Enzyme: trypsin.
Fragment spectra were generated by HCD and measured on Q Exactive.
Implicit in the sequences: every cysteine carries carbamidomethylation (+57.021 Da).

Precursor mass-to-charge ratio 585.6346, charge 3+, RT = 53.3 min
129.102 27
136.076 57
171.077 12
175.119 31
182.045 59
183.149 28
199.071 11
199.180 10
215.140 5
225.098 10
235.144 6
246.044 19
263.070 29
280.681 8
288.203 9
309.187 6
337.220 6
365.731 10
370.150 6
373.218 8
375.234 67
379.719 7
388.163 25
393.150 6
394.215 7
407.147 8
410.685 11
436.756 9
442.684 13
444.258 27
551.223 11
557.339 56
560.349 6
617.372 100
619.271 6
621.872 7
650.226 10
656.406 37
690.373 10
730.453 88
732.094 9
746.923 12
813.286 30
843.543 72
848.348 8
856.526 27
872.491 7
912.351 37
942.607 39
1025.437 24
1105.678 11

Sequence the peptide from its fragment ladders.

A neutral mass of 1753.882 Da follows from the precursor at m/z 585.6346 with charge 3+.

The y series goes from the C-terminus, and its starting value is water plus a proton (19.018):
y1 175.119: +156.101 = R
y2 288.203: +113.084 = L/I
y3 375.234: +87.031 = S
y ion 617.372: +242.138 = a gap consistent with E + L/I, or K + N
y ion 730.453: +113.081 = L/I
y ion 843.543: +113.090 = L/I
y ion 942.607: +99.064 = V
y ion 1105.678: +163.071 = Y
Step from the last y ion to MH+: 649.21 = a gap that this step does not resolve

With a proton (1.007) as the starting point, the b ladder from the N-terminus reads:
b2 263.070: +262.063 = a gap consistent with D + M(+15.99), or M + M
b ion 650.226: +387.156 = a gap that this step does not resolve
b ion 813.286: +163.060 = Y
b ion 912.351: +99.065 = V
b ion 1025.437: +113.086 = L/I

Reading, N- to C-terminus: [gap 262.063][gap 387.156]YVLL[gap 242.138]SLR (unresolved stretches are given as masses). Each L may be isoleucine.

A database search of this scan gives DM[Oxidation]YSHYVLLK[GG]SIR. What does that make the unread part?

262.063 Da is DM[Oxidation], whose residues add up to 262.062.
387.156 Da is YSH, whose residues add up to 387.154.
242.138 Da is K[GG], whose residues add up to 242.138.
The whole peptide comes to 1753.882 Da, against 1753.882 measured.

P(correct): 99%
Ions assigned: 136.076 (immonium Y); 175.119 (y1); 199.071 (b2-CH4SO); 225.098 (SH internal); 263.070 (b2); 288.203 (y2); 309.187 (y4^2); 365.731 (y5^2); 370.150 (YSH-H2O internal); 375.234 (y3); 388.163 (YSH internal); 407.147 (b6^2); 551.223 (YSHY internal); 617.372 (y4); 621.872 (y9^2); 650.226 (b5); 730.453 (y5); 746.923 (y11^2); 813.286 (b6); 843.543 (y6); 912.351 (b7); 942.607 (y7); 1025.437 (b8); 1105.678 (y8)